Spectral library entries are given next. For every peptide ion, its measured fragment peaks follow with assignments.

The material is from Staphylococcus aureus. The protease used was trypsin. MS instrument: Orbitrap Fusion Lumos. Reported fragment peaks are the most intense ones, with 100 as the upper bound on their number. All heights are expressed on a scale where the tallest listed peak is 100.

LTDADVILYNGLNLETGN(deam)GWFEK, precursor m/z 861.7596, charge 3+
BEGIN PEAKS
m=120.080 h=13 <Imm-F>
m=136.075 h=13 <Imm-Y>
m=147.112 h=7 <y1>
m=186.123 h=23
m=187.144 h=8 <a2>
m=213.159 h=6 <VI internal>
m=214.118 h=13
m=215.138 h=10 <b2>
m=228.134 h=12 <LN internal>
m=230.077 h=7 <GN(deam)G internal>
m=233.165 h=6
m=249.123 h=5 <FE-CO internal>
m=249.159 h=8 <LY-CO internal>
m=277.118 h=19 <FE internal>
m=277.155 h=5 <LY internal>
m=285.154 h=5 <NGL internal>
m=286.140 h=5 <ADV internal>
m=302.098 h=5 <DAD internal>
m=312.154 h=6 <b3-H2O>
m=330.165 h=6 <b3>
m=335.135 h=6 <YNG internal>
m=343.161 h=5
m=369.177 h=13
m=398.241 h=6 <GLNL internal>
m=399.270 h=9
m=401.167 h=6 <DADV internal>
m=403.146 h=12 <TDAD internal>
m=423.223 h=17 <y3>
m=448.216 h=5 <LYNG internal>
m=482.261 h=5
m=486.262 h=6
m=493.198 h=13
m=502.216 h=7
m=514.251 h=9
m=516.230 h=10 <b5>
m=551.300 h=6
m=565.302 h=6
m=584.298 h=6
m=587.304 h=6 <a6>
m=597.290 h=16 <b6-H2O>
m=615.298 h=33 <b6>
m=627.334 h=8
m=658.349 h=8
m=666.325 h=39 <y5>
m=673.314 h=7
m=675.349 h=7
m=676.342 h=6
m=693.357 h=9
m=710.374 h=8 <b7-H2O>
m=711.370 h=14
m=728.382 h=28 <b7>
m=761.371 h=9
m=771.445 h=6
m=781.353 h=25 <y6>
m=787.357 h=10
m=788.414 h=7
m=824.443 h=19
m=838.376 h=49 <y7>
m=841.458 h=11 <b8>
m=886.429 h=18
m=891.435 h=5
m=905.454 h=5
m=937.530 h=10
m=939.421 h=100 <y8>
m=964.005 h=6
m=971.516 h=44
m=1015.465 h=11
m=1018.464 h=6
m=1021.596 h=7
m=1042.549 h=20
m=1050.454 h=24 <y9-H2O>
m=1056.503 h=5
m=1067.485 h=6
m=1068.466 h=73 <y9>
m=1072.466 h=15
m=1118.487 h=19
m=1146.509 h=7
m=1155.646 h=9
m=1166.606 h=11
m=1167.579 h=5
m=1173.513 h=5
m=1175.595 h=20 <b11>
m=1181.545 h=27 <y10>
m=1183.614 h=33
m=1185.560 h=7
m=1241.656 h=8
m=1254.708 h=7
m=1277.589 h=8 <y11-H2O>
m=1278.581 h=11 <y11-H2O M+1>
m=1284.609 h=5
m=1295.592 h=46 <y11>
m=1302.580 h=5
m=1383.696 h=9
m=1384.720 h=6 <b13-H2O>
m=1402.640 h=7
m=1415.667 h=6
m=1465.692 h=10 <y13>
m=1579.733 h=11 <y14>
m=1727.844 h=39
m=1826.910 h=42
END PEAKS
How sure: 0.99

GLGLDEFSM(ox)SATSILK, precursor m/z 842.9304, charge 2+
BEGIN PEAKS
m=113.575 h=8
m=118.253 h=10
m=120.080 h=20 <Imm-F>
m=120.668 h=9
m=136.075 h=15
m=143.117 h=54 <a2>
m=147.112 h=19 <y1>
m=162.848 h=11
m=171.112 h=57 <b2>
m=185.131 h=14
m=228.029 h=16
m=228.134 h=83 <b3>
m=245.075 h=16 <DE internal>
m=260.197 h=25 <y2>
m=261.445 h=13
m=286.141 h=29 <GLD internal>
m=290.965 h=16
m=313.226 h=16
m=448.291 h=17
m=460.309 h=30 <y4>
m=561.354 h=26 <y5>
m=632.404 h=39 <y6>
m=719.432 h=36 <y7>
m=888.481 h=39
m=889.502 h=72 <y9-CH4SO>
m=953.493 h=100 <y9>
m=966.446 h=25
m=1036.565 h=86 <y10-CH4SO>
m=1100.564 h=59 <y10>
m=1165.613 h=34 <y11-CH4SO>
m=1280.632 h=78 <y12-CH4SO>
m=1344.634 h=100 <y12>
END PEAKS
How sure: 0.99

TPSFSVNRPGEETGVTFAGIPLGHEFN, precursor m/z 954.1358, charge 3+
BEGIN PEAKS
m=110.071 h=3 <Imm-H>
m=120.081 h=6 <Imm-F>
m=171.112 h=10 <a2>
m=185.092 h=2 <PS internal>
m=195.087 h=3 <GH internal>
m=199.107 h=11 <b2>
m=207.113 h=2
m=221.128 h=4 <TF-CO internal>
m=249.123 h=4 <TF internal>
m=267.109 h=3 <HE internal>
m=268.129 h=6 <b3-H2O>
m=268.165 h=2 <GIP internal>
m=276.134 h=2 <FAG internal>
m=286.140 h=4 <b3>
m=314.149 h=2
m=324.130 h=5 <GHE internal>
m=377.181 h=2 <TFAG internal>
m=377.230 h=6
m=405.222 h=10 <PLGH internal>
m=415.198 h=3 <b4-H2O>
m=433.208 h=2 <b4>
m=471.199 h=3 <GHEF internal>
m=502.232 h=2 <b5-H2O>
m=506.273 h=4
m=516.256 h=2
m=520.242 h=2 <b5>
m=534.267 h=22 <PLGHE internal>
m=546.231 h=10 <y4>
m=586.230 h=2 <y5-NH3>
m=601.296 h=3 <y11²⁺>
m=603.253 h=15 <y5>
m=653.339 h=4
m=663.324 h=2
m=681.336 h=20 <PLGHEF internal>
m=691.351 h=2
m=699.341 h=2
m=704.373 h=3
m=716.336 h=3 <y6>
m=771.372 h=3 <b15-NH3²⁺>
m=775.411 h=3
m=778.357 h=2
m=788.407 h=5
m=795.382 h=6 <y7-H2O>
m=796.366 h=17 <y7-NH3>
m=812.394 h=2
m=813.389 h=100 <y7>
m=851.437 h=3
m=889.452 h=14 <b8>
m=922.481 h=4
m=926.466 h=6 <y8>
m=940.452 h=3
m=958.969 h=2 <b19-H2O²⁺>
m=983.492 h=13 <y9>
m=1023.507 h=3
m=1041.501 h=2
m=1054.530 h=15 <y10>
m=1071.524 h=2
m=1126.543 h=4
m=1170.583 h=3
m=1172.569 h=4 <b11>
m=1200.572 h=3
m=1201.594 h=11 <y11>
m=1206.596 h=2
m=1209.589 h=2
m=1214.591 h=3 <y23²⁺>
m=1227.602 h=2
m=1261.586 h=5
m=1301.611 h=10 <b12>
m=1302.636 h=14 <y12>
m=1332.637 h=3
m=1340.627 h=5
m=1358.631 h=15
m=1360.635 h=3
m=1374.661 h=3 <a13>
m=1402.661 h=4 <b13>
m=1402.685 h=3
m=1417.694 h=3
m=1429.704 h=7
m=1441.672 h=11 <b14-H2O>
m=1443.695 h=3
m=1457.710 h=11
m=1459.693 h=35 <b14>
m=1461.689 h=4
m=1502.753 h=2
m=1530.747 h=17 <a15>
m=1540.733 h=10 <b15-H2O>
m=1558.748 h=35 <b15>
m=1587.806 h=3
m=1615.796 h=12
m=1631.802 h=2 <a16>
m=1641.786 h=22 <b16-H2O>
m=1659.785 h=18 <b16>
m=1762.856 h=3
m=1788.867 h=3 <b17-H2O>
m=1821.893 h=2
m=1833.892 h=3
m=1849.897 h=9
m=1934.901 h=5 <b19>
m=2295.163 h=4
m=2662.290 h=8 <y25>
END PEAKS
How sure: 0.99

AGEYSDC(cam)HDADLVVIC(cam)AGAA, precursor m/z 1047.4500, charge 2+
BEGIN PEAKS
m=129.066 h=2 <b2>
m=131.118 h=2
m=133.042 h=5 <Imm-C(cam)>
m=136.075 h=2 <Imm-Y>
m=141.065 h=1
m=155.081 h=1
m=161.091 h=2 <y2>
m=183.113 h=1
m=185.164 h=2 <LV-CO internal>
m=200.103 h=2 <y3-H2O>
m=204.080 h=5 <C(cam)A-CO internal>
m=213.159 h=3 <LV internal>
m=229.115 h=1
m=232.074 h=10 <C(cam)A internal>
m=254.150 h=3
m=257.096 h=1
m=258.109 h=3 <b3>
m=274.121 h=6 <IC(cam) internal>
m=282.181 h=3
m=289.096 h=18 <C(cam)AG internal>
m=289.152 h=2 <y4>
m=332.138 h=5
m=345.158 h=3 <IC(cam)A internal>
m=360.133 h=13 <C(cam)AGA internal>
m=373.191 h=4 <VIC(cam) internal>
m=388.166 h=1
m=402.183 h=3 <IC(cam)AG internal>
m=431.170 h=1
m=445.224 h=2
m=449.180 h=7 <y5>
m=459.203 h=1
m=473.219 h=2
m=558.231 h=1
m=562.264 h=3 <y6>
m=574.733 h=1
m=599.188 h=3
m=602.210 h=2 <b11-H2O²⁺>
m=618.244 h=1
m=632.236 h=3
m=638.232 h=2
m=645.240 h=2
m=651.308 h=3
m=660.749 h=2
m=672.759 h=1
m=681.763 h=3
m=682.276 h=2
m=694.781 h=2
m=710.270 h=1
m=712.268 h=1
m=801.245 h=2
m=811.340 h=2
m=892.329 h=3 <a8>
m=914.334 h=2
m=920.321 h=8 <b8>
m=964.315 h=3
m=1013.398 h=4
m=1017.342 h=1 <b9-H2O>
m=1035.348 h=15 <b9>
m=1077.385 h=6
m=1088.374 h=2 <b10-H2O>
m=1106.380 h=11 <b10>
m=1150.370 h=3
m=1176.445 h=3
m=1203.393 h=5 <b11-H2O>
m=1221.411 h=79 <b11>
m=1263.450 h=3
m=1267.839 h=2
m=1275.461 h=3
m=1306.500 h=28 <a12>
m=1307.525 h=2
m=1316.487 h=15 <b12-H2O>
m=1320.466 h=3
m=1334.494 h=100 <b12>
m=1336.509 h=2
m=1362.511 h=3
m=1405.566 h=20 <a13>
m=1415.543 h=11 <b13-H2O>
m=1433.560 h=94 <b13>
m=1504.638 h=4 <a14>
m=1514.618 h=3 <b14-H2O>
m=1532.629 h=49 <b14>
m=1645.719 h=11 <b15>
m=1896.067 h=2
END PEAKS
How sure: 0.99